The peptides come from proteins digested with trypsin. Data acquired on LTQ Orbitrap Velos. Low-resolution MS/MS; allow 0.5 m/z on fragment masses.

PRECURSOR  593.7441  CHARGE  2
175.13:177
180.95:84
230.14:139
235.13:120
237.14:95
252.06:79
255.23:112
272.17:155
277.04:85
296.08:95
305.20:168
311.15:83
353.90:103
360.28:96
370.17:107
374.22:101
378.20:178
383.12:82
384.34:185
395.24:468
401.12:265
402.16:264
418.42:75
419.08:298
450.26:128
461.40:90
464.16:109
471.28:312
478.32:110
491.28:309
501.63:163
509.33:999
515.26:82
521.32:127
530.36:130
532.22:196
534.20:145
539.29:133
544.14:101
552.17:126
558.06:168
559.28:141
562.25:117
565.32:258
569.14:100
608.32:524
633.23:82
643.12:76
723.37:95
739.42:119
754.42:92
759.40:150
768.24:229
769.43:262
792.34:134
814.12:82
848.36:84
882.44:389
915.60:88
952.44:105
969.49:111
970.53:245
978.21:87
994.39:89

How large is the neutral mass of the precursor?
From (m/z − 1.00728) × 2 we get 1185.474 Da.

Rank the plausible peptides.
C[Carbamidomethyl]GSNC[Carbamidomethyl]VNGYR (99%)

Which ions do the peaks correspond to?
175.13 is y1, 277.04 is a3, 305.20 is b3, 378.20 is y3-NH3, 395.24 is y3, 401.12 is b4-H2O, 419.08 is b4, 491.28 is y4-H2O, 509.33 is y4, 608.32 is y5, 768.24 is y6, 792.34 is b7, 882.44 is y7, 952.44 is y8-NH3, 969.49 is y8, 994.39 is b9-H2O

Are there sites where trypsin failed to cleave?
Zero.

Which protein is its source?
Protein phosphatase 2C family protein (CGC20_26850, A0A3S7WZ14), residues 24 to 33; the same sequence is also encoded elsewhere (other genes: 2).